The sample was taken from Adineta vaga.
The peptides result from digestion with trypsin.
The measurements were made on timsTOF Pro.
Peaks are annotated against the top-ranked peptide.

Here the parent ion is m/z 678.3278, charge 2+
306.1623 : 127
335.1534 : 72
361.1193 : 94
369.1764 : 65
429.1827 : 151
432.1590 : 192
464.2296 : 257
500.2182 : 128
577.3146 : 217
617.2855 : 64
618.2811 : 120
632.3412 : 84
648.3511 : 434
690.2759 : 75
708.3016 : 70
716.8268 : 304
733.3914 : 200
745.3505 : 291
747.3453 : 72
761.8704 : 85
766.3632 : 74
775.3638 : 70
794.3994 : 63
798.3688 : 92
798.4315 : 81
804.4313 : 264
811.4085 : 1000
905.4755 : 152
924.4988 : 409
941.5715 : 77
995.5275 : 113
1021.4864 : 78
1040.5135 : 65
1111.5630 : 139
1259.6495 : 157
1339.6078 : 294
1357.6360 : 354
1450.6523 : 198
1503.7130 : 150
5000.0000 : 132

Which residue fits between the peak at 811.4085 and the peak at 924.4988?
The peaks are 113.0903 apart, matching leucine or isoleucine (L/I) with residue mass 113.0841.

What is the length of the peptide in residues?
12 residues.

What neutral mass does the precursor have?
It is 1354.641 Da, since (m/z − 1.00728) × 2 gives that value.

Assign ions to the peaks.
y7 = 811.4085 | y6 = 648.3511 | y8 = 924.4988 | y4 = 464.2296 | y5 = 577.3146 | b4 = 432.1590 | y9 = 995.5275 | b3 = 361.1193 | b6 = 708.3016 | y7-NH3 = 794.3994

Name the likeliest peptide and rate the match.
MDNALYAISMAR, very strong

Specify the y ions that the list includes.
y4, y5, y6, y7, y8 and y9.